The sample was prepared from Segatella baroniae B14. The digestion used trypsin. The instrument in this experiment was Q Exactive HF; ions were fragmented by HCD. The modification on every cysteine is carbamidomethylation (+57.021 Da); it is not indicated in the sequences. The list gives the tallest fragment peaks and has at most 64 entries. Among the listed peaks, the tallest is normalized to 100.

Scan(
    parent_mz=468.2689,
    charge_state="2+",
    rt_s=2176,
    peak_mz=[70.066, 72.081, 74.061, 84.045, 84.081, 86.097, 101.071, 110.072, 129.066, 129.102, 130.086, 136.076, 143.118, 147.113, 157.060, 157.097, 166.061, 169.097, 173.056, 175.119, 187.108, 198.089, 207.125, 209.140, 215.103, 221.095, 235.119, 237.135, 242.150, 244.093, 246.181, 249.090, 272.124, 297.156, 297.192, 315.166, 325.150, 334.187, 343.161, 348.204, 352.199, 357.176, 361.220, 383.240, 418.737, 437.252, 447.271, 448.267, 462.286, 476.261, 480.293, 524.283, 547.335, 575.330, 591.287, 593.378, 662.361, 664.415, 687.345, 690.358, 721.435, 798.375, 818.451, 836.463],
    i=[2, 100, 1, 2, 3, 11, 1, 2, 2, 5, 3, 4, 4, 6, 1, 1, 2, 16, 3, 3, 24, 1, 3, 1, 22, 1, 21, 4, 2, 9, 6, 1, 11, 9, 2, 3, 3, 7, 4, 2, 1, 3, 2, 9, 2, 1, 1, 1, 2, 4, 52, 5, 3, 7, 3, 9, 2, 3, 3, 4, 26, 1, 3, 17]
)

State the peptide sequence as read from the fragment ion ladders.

The precursor is at m/z 468.2689, its charge is 2+, and its neutral mass is 934.523 Da.

y series, reading in from the C-terminus, initial value water plus a proton (19.018):
y1 147.113: +128.095 = K
y2 246.181: +99.068 = V
y3 383.240: +137.059 = H
y4 480.293: +97.053 = P
y5 593.378: +113.085 = L/I
y6 664.415: +71.037 = A
y7 721.435: +57.020 = G
y8 836.463: +115.028 = D
From the end of the y ladder to the whole peptide (MH+): 99.07 = V

b series, N-terminal residue first, counted from a proton (1.007):
b2 215.103: +214.096 = possibly D + V (order not shown)
b3 272.124: +57.021 = G
b4 343.161: +71.037 = A
b 690.358: +347.197 = a gap of unknown composition
Difference between MH+ less water and the last b ion: 227.16 = possibly K + V (order not shown)

The peptide comes out as VDGALPHVK, calculated mass 934.524 Da. The ladders do not distinguish L from I.

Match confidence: very strong, 99%
Labelled peaks: 70.07 immonium P | 72.08 immonium V | 84.08 immonium K-NH3 | 86.10 immonium L/I | 101.07 int GA-CO | 110.07 immonium H | 129.07 int GA | 129.10 y1-H2O | 130.09 y1-NH3 | 147.11 y1 | 173.06 int DG | 187.11 a2 | 207.13 int PH-CO | 209.14 int HV-CO | 215.10 b2 | 235.12 int PH | 237.14 int HV | 242.15 int GAL | 244.09 int DGA | 246.18 y2 | 272.12 b3 | 297.19 y5²⁺ | 315.17 a4 | 325.15 b4-H2O | 334.19 int PHV | 343.16 b4 | 348.20 int LPH | 357.18 int DGAL | 361.22 y7²⁺ | 383.24 y3 | 418.74 y8²⁺ | 447.27 int LPHV | 480.29 y4 | 593.38 y5 | 662.36 a7 | 664.42 y6 | 690.36 b7 | 721.44 y7 | 818.45 y8-H2O | 836.46 y8